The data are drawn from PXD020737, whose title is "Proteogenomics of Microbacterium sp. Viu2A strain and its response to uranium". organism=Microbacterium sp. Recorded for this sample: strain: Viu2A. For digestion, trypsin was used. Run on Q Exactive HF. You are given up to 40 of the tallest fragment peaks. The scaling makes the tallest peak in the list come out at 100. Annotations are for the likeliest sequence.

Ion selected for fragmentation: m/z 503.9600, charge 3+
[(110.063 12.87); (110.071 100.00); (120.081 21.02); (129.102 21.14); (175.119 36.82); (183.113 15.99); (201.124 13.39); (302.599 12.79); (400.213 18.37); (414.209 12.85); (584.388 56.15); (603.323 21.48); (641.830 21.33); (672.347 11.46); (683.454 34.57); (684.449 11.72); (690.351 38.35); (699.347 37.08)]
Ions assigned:
ion	m/z
y5	584.388
y6 +V	683.454
b5	603.323
b6 +S	690.351
b7(2+) +H	414.209
y1-18	129.102
b6-18	672.347
immonium H	110.071
immonium F	120.081
Peptide: GRFIESHVLARPK 90%
Mods: none | Elemental formula: C68H112N22O17 | Theoretical neutral mass: 1508.8576 Da | Mass error: +0.4 ppm | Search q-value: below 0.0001 | Precursor neutral mass: 1508.858 Da